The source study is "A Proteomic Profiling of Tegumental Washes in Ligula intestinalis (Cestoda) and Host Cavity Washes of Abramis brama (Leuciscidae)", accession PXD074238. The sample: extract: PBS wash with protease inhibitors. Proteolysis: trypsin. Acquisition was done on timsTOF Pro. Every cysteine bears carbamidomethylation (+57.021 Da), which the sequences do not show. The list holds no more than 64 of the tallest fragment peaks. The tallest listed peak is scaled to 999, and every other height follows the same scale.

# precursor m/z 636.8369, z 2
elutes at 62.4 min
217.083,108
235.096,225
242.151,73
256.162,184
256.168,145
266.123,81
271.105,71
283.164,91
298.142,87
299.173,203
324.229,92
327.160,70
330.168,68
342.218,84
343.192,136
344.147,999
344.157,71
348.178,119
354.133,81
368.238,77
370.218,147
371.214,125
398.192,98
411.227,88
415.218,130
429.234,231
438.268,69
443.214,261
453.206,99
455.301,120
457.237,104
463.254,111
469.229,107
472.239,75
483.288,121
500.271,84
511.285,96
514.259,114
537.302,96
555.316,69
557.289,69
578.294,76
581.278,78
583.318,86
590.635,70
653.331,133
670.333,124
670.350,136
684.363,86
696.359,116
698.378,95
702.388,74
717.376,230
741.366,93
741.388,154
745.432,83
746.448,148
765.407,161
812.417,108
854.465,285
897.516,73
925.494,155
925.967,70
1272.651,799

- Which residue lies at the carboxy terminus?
  Glutamate (E).

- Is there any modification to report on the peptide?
  No, none to report.

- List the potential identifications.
  * IDDLVGGLAALSE - 99%

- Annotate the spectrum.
  217.083	y(2)-H2O
235.096	y(2)
242.151	internal-GLA
256.168	internal-LAA
299.173	internal-GGLA
330.168	y(3)-H2O
344.147	b(3)
348.178	y(3)
429.234	a(4)
443.214	internal-DDLV
457.237	b(4)
472.239	y(5)-H2O
670.333	b(7)
717.376	y(8)
765.407	b(8)-H2O
854.465	b(9)
925.494	b(10)

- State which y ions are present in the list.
  y2, y3 and y8.

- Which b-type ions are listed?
  b3, b4, b7, b9 and b10.